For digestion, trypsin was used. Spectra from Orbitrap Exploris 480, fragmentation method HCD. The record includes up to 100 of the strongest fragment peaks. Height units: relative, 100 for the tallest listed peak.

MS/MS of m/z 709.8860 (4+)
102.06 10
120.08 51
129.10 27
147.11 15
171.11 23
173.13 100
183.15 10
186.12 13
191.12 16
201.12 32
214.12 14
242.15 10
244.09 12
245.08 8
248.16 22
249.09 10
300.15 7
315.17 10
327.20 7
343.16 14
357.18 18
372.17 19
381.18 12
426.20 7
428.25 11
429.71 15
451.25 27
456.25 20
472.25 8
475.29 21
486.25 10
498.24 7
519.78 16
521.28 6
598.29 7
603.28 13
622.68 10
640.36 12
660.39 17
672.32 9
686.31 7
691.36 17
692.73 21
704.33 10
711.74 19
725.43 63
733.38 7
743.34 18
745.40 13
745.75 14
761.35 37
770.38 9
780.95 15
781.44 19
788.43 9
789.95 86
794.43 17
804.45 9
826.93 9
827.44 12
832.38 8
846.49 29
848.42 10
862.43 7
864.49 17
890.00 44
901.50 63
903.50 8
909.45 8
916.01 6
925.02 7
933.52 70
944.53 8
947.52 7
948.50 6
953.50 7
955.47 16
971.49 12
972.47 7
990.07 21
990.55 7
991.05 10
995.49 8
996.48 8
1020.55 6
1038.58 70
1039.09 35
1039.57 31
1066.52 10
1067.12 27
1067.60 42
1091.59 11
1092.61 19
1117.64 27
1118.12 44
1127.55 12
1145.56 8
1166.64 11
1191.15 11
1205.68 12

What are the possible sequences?
IGADVM[Oxidation]TGPLSSIEGLLKHPLTDSGLAK [99%]

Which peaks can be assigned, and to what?
789.95 y(15)^2, 1038.58 y(10), 933.52 y(18)^2, 725.43 y(14)^2, 901.50 y(9), 890.00 y(17)^2, 761.35 b(8), 201.12 y(2)-NH3, 846.49 y(16)^2, 1067.12 y(21)^2, 1117.64 y(22)^2, 451.25 y(9)^2, 129.10 y(1)-H2O, 171.11 b(2), 692.73 y(20)^3, 475.29 y(5), 990.07 y(19)^2, 456.25 b(5), 781.44 y(15)-NH3^2, 711.74 y(21)^3, 357.18 b(4), 743.34 b(8)-H2O, 691.36 y(7), 660.39 y(19)^3, 794.43 y(23)^3, 519.78 y(10)^2, 780.95 y(15)-H2O^2, 147.11 y(1), 343.16 internal GADV, 603.28 b(6), 971.49 b(10), 827.44 y(24)^3, 244.09 internal GAD, 640.36 y(12)^2, 1127.55 b(12)-H2O, 1191.15 y(23)^2, 428.25 a(5), 1166.64 y(11), 622.68 y(18)^3, 704.33 b(7), 102.06 E immonium, 249.09 internal M[Oxidation]T, 242.15 b(3), 804.45 y(8), 1145.56 b(12), 686.31 b(7)-H2O, 300.15 internal IEG, 925.02 y(18)-NH3^2, 1020.55 y(10)-H2O

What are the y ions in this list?
y1, y5, y7, y8, y9, y10, y11, y12, y14, y15, y16, y17, y18, y19, y20, y21, y22, y23 and y24.

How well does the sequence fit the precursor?
The deviation from the calculated m/z of 709.8836 is +3.4 ppm.

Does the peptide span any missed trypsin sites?
1; cleavage was missed after K18.